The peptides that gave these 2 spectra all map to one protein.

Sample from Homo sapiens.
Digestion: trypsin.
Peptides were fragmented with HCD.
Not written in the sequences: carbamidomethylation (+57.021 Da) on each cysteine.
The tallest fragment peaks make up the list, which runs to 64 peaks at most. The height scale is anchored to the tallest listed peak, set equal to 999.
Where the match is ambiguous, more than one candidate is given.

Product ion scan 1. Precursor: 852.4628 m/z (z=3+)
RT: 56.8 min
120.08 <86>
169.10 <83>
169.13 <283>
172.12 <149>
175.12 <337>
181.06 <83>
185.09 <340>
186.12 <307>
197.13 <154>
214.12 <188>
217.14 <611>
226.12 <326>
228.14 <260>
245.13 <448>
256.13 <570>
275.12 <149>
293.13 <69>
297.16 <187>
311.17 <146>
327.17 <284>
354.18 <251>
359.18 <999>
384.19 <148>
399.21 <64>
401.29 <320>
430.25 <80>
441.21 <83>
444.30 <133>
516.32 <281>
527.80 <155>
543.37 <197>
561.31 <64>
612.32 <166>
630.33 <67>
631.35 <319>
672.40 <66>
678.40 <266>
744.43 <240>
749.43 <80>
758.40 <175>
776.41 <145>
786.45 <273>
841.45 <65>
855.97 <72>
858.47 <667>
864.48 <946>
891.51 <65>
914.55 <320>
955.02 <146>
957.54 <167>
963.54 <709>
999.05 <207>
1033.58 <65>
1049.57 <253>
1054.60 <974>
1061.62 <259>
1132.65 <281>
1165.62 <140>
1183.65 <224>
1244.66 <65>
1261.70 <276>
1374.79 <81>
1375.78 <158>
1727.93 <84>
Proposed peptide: MLNVTAPTPQQLQ[+0.9840]AFKNEVGVLR
Estimated probability: 0.99
Peak identities:
F immonium	120.08
int AP	169.10
y1	175.12
int NV-CO	186.12
int NV	214.12
a2	217.14
int PQ	226.12
int LN	228.14
b2	245.13
int TPQ	327.17
int PQQ	354.18
b3	359.18
y4	444.30
y5	543.37
b6-H2O	612.32
b6	630.33
y11²⁺	631.35
y6	672.40
y7	786.45
y15-NH3²⁺	855.97
y15²⁺	864.48
y8	914.55
y17-NH3²⁺	955.02
y17²⁺	963.54
y18²⁺	999.05
y19²⁺	1049.57
y9	1061.62
y10	1132.65
y11-NH3	1244.66
y11	1261.70
y12	1374.79

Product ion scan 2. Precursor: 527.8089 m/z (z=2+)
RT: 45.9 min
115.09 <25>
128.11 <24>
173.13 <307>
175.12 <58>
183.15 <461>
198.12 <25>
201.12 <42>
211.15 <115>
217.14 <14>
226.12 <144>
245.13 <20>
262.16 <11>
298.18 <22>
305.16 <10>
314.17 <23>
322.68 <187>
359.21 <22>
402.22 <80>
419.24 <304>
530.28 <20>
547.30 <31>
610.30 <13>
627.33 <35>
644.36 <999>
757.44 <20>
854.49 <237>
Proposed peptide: SIPIPQPFR
Estimated probability: 0.99
Peak identities:
a2	173.13
y1	175.12
int IP-CO	183.15
int PQ-CO	198.12
b2	201.12
int IP	211.15
int PF-CO	217.14
int PQ	226.12
int PF	245.13
b3	298.18
y2-NH3	305.16
y5-NH3²⁺	314.17
y5²⁺	322.68
y3-NH3	402.22
y3	419.24
y4-NH3	530.28
y4	547.30
y5-NH3	627.33
y5	644.36
y6	757.44
y7	854.49

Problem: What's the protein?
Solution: Serine/threonine-protein kinase B-raf (BRAF, P15056).

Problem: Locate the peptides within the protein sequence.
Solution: SIPIPQPFR (339-347), MLNVTAPTPQQLQAFKNEVGVLR (484-506).

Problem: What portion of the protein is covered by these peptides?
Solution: The covered part amounts to 32 of 766 residues (4%).